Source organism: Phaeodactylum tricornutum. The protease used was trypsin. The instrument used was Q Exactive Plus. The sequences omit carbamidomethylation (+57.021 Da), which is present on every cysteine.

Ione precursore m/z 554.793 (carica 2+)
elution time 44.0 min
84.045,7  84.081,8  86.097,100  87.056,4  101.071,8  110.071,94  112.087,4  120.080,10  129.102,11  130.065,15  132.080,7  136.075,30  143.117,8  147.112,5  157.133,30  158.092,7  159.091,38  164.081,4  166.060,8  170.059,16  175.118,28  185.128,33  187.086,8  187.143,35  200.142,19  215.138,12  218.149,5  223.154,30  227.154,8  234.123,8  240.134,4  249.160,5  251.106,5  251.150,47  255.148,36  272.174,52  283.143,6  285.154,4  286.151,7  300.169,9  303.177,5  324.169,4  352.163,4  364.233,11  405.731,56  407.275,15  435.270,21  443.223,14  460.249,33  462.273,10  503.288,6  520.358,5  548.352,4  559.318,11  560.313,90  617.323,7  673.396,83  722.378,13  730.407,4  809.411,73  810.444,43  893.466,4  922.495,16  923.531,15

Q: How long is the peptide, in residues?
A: It contains 9 residues.

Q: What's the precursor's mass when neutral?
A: The expression (m/z − 1.00728) × 2 evaluates to 1107.571 Da.

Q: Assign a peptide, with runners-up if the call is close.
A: WLSYVPSTR
Estimated confidence: very high, 99%

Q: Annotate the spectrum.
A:
- 175.118: y1+
- 460.249: y4+
- 559.318: y5+
- 722.378: y6+
- 809.411: y7+
- 922.495: y8+
- 300.169: b2+
- 158.092: y1-NH3+
- 443.223: y4-NH3+
- 272.174: a2+
- 86.097: imm. L/I
- 112.087: imm. R-NH3
- 136.075: imm. Y
- 159.091: imm. W